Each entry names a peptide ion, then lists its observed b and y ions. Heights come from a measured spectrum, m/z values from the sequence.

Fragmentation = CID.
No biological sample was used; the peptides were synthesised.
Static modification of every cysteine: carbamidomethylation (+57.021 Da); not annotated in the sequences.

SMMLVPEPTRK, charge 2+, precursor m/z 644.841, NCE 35
#1 219.080 2% "b2"
#2 303.214 2% "y2"
#3 350.120 11% "b3"
#4 364.208 2% "y6 2+"
#5 404.262 2% "y3"
#6 413.743 6% "y7 2+"
#7 463.204 18% "b4"
#8 470.285 2% "y8 2+"
#9 501.314 6% "y4"
#10 535.805 7% "y9 2+"
#11 562.273 17% "b5"
#12 571.788 1% "b10 2+"
#13 601.325 1% "y10 2+"
#14 630.357 2% "y5"
#15 727.410 100% "y6"
#16 826.478 12% "y7"
#17 939.562 3% "y8"
#18 1070.603 2% "y9"

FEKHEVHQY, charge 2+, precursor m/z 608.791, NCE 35
#1 182.081 1% "y1"
#2 273.637 3% "y4 2+"
#3 277.118 12% "b2"
#4 310.140 12% "y2"
#5 405.213 7% "b3"
#6 406.688 14% "y6 2+"
#7 447.199 14% "y3"
#8 454.225 1% "b7 2+"
#9 470.735 16% "y7 2+"
#10 518.254 100% "b8 2+"
#11 535.257 9% "y8 2+"
#12 546.267 12% "y4"
#13 671.315 17% "b5"
#14 675.310 16% "y5"
#15 770.383 14% "b6"
#16 812.369 51% "y6"
#17 907.442 28% "b7"
#18 940.464 7% "y7"

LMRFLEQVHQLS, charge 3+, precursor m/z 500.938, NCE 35
#1 219.134 2% "y2"
#2 245.132 2% "b2"
#3 331.196 3% "b5 2+"
#4 347.193 5% "y3"
#5 356.193 3% "y6 2+"
#6 395.718 17% "b6 2+"
#7 401.233 1% "b3"
#8 420.714 3% "y7 2+"
#9 459.747 12% "b7 2+"
#10 484.251 8% "y4"
#11 509.281 5% "b8 2+"
#12 548.301 2% "b4"
#13 577.811 6% "b9 2+"
#14 583.320 11% "y5"
#15 628.841 12% "y10 2+"
#16 641.840 40% "b10 2+"
#17 661.385 6% "b5"
#18 694.361 10% "y11 2+"
#19 698.382 100% "b11 2+"
#20 711.378 11% "y6"
#21 790.428 7% "b6"
#22 840.421 3% "y7"
#23 918.487 2% "b7"